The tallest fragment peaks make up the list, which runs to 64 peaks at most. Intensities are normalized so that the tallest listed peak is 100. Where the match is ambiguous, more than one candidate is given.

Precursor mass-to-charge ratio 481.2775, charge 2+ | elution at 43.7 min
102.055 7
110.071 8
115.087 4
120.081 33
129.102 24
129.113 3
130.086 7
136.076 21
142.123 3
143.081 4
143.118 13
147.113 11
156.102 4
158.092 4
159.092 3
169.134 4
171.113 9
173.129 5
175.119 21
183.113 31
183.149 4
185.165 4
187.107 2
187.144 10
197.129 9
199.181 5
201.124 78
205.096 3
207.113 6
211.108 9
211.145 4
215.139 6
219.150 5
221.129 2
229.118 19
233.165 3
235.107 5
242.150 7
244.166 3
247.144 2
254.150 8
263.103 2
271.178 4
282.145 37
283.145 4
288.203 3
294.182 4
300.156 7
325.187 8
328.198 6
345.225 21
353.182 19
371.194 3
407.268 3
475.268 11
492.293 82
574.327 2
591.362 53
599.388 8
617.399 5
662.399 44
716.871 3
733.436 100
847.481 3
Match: EVAAVFGLR
Match confidence: firm, 99%
Alternative assignments: nothing close
Mods: none
Precursor error: +1.2 ppm
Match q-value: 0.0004
Order not fixed by the main ion series: E1-V2
Ions assigned: 102.055 [a1] | 115.087 [int AA-CO] | 120.081 [Imm-F] | 129.113 [Imm-R] | 143.081 [int AA] | 143.118 [int VA-CO] | 158.092 [y1-NH3] | 171.113 [int VA] | 175.119 [y1] | 201.124 [a2] | 205.096 [int FG] | 211.108 [b2-H2O] | 219.150 [int VF-CO] | 229.118 [b2] | 242.150 [int VAA] | 247.144 [int VF] | 271.178 [y2-NH3] | 282.145 [b3-H2O] | 288.203 [y2] | 300.156 [b3] | 328.198 [y3-NH3] | 345.225 [y3] | 353.182 [b4-H2O] | 371.194 [b4] | 475.268 [y4-NH3] | 492.293 [y4] | 591.362 [y5] | 662.399 [y6] | 733.436 [y7]

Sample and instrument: Cleaved with trypsin. MS used: Orbitrap Fusion Lumos.